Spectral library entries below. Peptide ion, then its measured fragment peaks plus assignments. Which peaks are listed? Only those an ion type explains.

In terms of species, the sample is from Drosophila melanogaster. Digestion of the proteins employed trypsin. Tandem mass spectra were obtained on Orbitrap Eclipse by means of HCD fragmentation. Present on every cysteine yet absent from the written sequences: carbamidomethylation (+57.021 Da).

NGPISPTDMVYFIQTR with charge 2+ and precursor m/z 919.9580
[1370.674,999] <y11+>
[1457.707,503] <y12+>
[183.149,217] <int. PI-CO>
[827.440,203] <y6+>
[1057.548,186] <y8+>
[269.125,170] <b3+>
[926.508,121] <y7+>
[252.098,105] <b3-NH3+>
[298.177,95] <int. PIS>
[664.377,93] <y5+>
[1172.575,91] <y9+>
[1273.622,90] <y10+>
[404.226,86] <y3+>
[211.144,68] <int. PI>
[517.309,59] <y4+>
[452.214,58] <b5-NH3+>
[1570.791,49] <y13+>
[365.182,44] <b4-NH3+>
[280.166,44] <int. PIS-H2O>
[424.219,43] <int. YFI>
[314.135,40] <int. PTD>
[175.119,39] <y1+>
[155.081,36] <int. GP>
[201.123,36] <int. IS>
[1353.661,36] <y11-NH3+>
[451.230,34] <b5-H2O+>
[544.244,34] <int. PTDMV>
[469.241,33] <b5+>
Confidence: 0.99

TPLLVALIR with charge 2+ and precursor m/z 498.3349
[684.476,999] <y6+>
[571.393,871] <y5+>
[797.560,704] <y7+>
[472.324,411] <y4+>
[171.113,341] <a2+>
[211.144,288] <int. PL>
[312.192,282] <b3+>
[183.149,261] <int. PL-CO>
[199.108,244] <b2+>
[447.810,233] <y8++>
[175.119,195] <y1+>
[199.181,139] <int. LL-CO>
[324.229,128] <int. PLL>
[425.276,114] <b4+>
[294.181,87] <b3-H2O+>
[401.287,83] <y3+>
[894.613,77] <y8+>
[227.176,74] <int. LL>
[397.281,69] <a4+>
[284.198,54] <a3+>
[181.097,45] <b2-H2O+>
[271.177,44] <y2-NH3+>
Confidence: 0.99

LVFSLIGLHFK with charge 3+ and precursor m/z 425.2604
[185.165,999] <a2+>
[120.081,881] <immonium F>
[601.345,705] <y5+>
[714.428,501] <y6+>
[431.240,382] <y3+>
[914.543,379] <y8+>
[308.172,287] <int. GLH>
[207.113,256] <int. FS-CO>
[235.108,221] <int. FS>
[213.160,212] <b2+>
[827.511,201] <y7+>
[173.128,185] <int. SL-CO>
[285.135,166] <int. HF>
[219.149,145] <int. VF-CO>
[294.181,142] <y2+>
[455.240,125] <int. GLHF>
[421.255,115] <int. IGLH>
[217.097,109] <int. FS-H2O>
[201.123,89] <int. SL>
[544.323,75] <y4+>
[247.144,72] <int. VF>
[129.102,65] <y1-H2O+>
[257.140,52] <int. HF-CO>
Confidence: 0.99